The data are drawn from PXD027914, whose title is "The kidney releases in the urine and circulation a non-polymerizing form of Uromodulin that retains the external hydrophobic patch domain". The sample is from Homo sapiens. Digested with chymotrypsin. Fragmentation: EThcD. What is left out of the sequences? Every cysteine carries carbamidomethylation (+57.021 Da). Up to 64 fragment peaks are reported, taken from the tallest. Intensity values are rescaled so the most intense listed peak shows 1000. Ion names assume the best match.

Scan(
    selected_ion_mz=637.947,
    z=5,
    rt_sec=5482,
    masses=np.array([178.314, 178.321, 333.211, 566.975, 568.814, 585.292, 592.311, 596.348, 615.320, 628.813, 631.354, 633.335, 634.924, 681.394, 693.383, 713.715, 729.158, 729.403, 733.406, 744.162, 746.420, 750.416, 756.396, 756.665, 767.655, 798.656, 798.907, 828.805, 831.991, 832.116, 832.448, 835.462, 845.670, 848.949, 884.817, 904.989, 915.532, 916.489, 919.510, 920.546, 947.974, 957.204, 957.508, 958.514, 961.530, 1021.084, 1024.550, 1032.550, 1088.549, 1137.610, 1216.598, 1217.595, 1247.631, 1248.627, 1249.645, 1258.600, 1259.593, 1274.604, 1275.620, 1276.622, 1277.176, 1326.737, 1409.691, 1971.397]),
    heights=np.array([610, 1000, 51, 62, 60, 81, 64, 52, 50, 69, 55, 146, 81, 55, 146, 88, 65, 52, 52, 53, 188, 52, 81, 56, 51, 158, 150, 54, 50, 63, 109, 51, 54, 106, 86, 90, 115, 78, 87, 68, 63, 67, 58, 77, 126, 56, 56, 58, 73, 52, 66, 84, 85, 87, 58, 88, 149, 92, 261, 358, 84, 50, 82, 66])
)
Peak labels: 568.814 (c10++) | 633.335 (c11++) | 693.383 (c6) | 746.420 (c13++) | 756.396 (z19+++) | 832.116 (z21+++) | 832.448 (z21+++ isotope) | 904.989 (z15++) | 915.532 (c16++) | 920.546 (c8) | 961.530 (z16++) | 1021.084 (c18++) | 1248.627 (b11)
Proposed sequence: FAGFPRKVESELIKPINPRLDGCIRSW
Confidence: 0.90
Formula: C145H229N41O38S; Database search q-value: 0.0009; Taxon: Homo sapiens; Neutral mass: 3184.699 Da